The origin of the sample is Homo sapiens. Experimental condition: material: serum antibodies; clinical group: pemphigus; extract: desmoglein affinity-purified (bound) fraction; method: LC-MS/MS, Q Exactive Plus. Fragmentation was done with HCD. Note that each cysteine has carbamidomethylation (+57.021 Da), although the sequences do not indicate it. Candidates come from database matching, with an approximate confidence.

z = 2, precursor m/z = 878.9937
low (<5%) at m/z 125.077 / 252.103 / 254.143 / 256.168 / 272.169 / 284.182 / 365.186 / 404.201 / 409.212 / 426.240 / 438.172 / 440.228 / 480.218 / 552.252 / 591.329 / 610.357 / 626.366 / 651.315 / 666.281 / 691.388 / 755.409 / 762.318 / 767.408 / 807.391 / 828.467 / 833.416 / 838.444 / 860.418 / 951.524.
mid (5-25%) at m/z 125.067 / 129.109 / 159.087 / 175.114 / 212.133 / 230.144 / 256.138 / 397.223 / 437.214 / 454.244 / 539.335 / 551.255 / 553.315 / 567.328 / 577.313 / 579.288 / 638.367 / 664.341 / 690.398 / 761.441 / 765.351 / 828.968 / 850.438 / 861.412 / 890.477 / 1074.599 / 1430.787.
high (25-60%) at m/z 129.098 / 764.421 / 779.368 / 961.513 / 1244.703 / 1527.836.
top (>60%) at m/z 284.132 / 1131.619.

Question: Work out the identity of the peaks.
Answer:
397.22 → internal-PWI
454.24 → internal-PWIG
567.33 → internal-PWIGL
577.31 → y5
626.37 → b5
638.37 → internal-PWIGLA
690.40 → y6
761.44 → y7
764.42 → y14++
828.47 → y15++
828.97 → y15++ 13C
890.48 → y8
961.51 → y9
1074.60 → y10
1131.62 → y11
1244.70 → y12
1430.79 → y13
1527.84 → y14

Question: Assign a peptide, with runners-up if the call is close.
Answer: TKPWIGLAEALGTLMR [firm]

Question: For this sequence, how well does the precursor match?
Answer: Computed m/z 878.9926, giving +1.3 ppm error.

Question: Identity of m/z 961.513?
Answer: Ion: y9. m/z: 961.513. Corresponds to the last 9 residues (AEALGTLMR), charge 1+.

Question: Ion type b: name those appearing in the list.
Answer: b5.